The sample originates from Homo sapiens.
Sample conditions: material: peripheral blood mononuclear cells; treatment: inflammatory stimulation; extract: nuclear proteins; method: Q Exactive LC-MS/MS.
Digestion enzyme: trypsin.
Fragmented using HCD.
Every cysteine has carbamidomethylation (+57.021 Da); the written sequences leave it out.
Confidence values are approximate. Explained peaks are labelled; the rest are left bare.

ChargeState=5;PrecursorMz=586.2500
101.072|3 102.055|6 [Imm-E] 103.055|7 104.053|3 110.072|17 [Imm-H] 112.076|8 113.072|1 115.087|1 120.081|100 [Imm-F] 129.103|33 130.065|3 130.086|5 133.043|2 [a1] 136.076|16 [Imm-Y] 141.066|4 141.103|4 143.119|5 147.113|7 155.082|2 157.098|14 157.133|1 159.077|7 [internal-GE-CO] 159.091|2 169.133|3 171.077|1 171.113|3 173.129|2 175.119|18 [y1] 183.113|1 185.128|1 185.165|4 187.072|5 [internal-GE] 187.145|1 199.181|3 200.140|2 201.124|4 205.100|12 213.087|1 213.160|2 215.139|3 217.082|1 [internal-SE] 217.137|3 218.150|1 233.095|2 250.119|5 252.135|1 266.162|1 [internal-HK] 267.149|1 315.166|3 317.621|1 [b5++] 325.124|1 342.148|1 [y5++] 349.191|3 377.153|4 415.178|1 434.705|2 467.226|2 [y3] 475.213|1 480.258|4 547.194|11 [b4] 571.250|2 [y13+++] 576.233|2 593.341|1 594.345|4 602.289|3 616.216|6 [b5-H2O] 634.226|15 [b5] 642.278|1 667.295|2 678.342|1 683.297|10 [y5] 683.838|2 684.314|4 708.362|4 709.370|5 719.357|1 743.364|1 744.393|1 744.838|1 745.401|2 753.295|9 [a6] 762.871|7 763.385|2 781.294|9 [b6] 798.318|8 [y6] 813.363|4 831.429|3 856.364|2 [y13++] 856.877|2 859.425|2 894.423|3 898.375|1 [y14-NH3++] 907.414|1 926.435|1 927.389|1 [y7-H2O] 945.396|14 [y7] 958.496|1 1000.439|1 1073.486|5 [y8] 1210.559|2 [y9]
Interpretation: CRDDSFFGETSHNYHKFDSEYER with an M+1 precursor [likely, 70%]; else CRDDSFFGETSHN(+0.98)YHKFDSEYER [long shot, 20%]
Deamidation and a 13C precursor both add about 1 Da.
Protein's organism: Homo sapiens
Measured neutral mass: 2926.214 Da (M+1 peak)